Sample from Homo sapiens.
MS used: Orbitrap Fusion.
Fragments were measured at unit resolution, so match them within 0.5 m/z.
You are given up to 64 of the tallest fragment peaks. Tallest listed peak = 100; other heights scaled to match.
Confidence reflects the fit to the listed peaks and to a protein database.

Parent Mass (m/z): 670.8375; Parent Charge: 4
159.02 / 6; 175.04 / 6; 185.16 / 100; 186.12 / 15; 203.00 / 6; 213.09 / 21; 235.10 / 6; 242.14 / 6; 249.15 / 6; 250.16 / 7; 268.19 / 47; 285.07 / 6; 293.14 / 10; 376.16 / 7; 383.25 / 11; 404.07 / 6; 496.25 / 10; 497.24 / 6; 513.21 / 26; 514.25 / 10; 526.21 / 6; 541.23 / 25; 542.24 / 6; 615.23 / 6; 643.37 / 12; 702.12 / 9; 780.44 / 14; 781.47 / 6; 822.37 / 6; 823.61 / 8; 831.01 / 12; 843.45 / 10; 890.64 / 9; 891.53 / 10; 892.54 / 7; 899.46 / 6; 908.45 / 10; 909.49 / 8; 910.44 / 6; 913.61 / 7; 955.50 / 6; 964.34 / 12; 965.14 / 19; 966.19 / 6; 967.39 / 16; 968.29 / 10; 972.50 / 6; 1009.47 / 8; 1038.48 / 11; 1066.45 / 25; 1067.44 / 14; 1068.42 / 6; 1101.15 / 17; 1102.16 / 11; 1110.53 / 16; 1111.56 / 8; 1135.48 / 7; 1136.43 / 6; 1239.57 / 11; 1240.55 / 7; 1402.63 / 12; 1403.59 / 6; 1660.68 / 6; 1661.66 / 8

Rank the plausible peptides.
LVSGMQHPGSAGGVYETTQHFIDIK(+8.01), probability 99%

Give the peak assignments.
185.16 is a2+, 213.09 is b2+, 249.15 is y4++, 250.16 is y2-H2O+, 268.19 is y2+, 383.25 is y3+, 496.25 is y4+, 643.37 is y5+, 702.12 is y11++, 780.44 is y6+, 781.47 is y6+ iso1, 822.37 is a8+, 823.61 is y23+++, 908.45 is y7+, 955.50 is y18-H2O++, 964.34 is y18++, 1009.47 is y8+, 1110.53 is y9+, 1111.56 is y9+ iso1, 1239.57 is y10+, 1240.55 is y10+ iso1, 1402.63 is y11+, 1403.59 is y11+ iso1

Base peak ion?
m/z 185.16 corresponds to a2+, i.e. the first 2 residues (LV), charge 1+, minus CO.

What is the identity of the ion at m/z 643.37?
At m/z 643.37 the ion is y5+, which denotes the last 5 residues (FIDIK), charge 1+.

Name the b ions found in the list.
b2.